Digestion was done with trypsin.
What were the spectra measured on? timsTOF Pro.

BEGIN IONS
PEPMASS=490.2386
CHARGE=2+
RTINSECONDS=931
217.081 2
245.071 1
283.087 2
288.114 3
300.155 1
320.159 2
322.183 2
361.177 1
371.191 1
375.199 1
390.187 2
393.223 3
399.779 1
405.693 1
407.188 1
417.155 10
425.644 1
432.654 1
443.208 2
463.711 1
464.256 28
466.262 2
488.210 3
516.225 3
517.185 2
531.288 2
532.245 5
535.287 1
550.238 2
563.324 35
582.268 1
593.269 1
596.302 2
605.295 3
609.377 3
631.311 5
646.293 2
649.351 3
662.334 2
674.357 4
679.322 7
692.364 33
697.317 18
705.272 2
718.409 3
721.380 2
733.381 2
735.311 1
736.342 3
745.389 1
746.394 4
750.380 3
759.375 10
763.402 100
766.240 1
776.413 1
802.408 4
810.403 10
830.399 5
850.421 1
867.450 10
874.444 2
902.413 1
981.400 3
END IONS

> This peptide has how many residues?
Number of residues: 9.

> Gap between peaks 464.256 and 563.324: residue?
A residue mass of 99.068, that of valine (V), matches the observed gap of 99.068.

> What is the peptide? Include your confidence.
{"SEAEVAAFR": "99%"}

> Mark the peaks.
* 217.081 = b2
* 288.114 = b3
* 322.183 = y2
* 371.191 = int. AEVA
* 393.223 = y3
* 417.155 = b4
* 464.256 = y4
* 516.225 = b5
* 563.324 = y5
* 674.357 = y6-H2O
* 692.364 = y6
* 745.389 = y7-H2O
* 763.402 = y7

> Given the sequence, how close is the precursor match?
With a calculated m/z of 490.2458, the error comes to -14.7 ppm.

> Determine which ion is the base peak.
The m/z 763.402 peak is y7, meaning the last 7 residues (AEVAAFR), charge 1+.

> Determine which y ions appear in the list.
y2, y3, y4, y5, y6 and y7.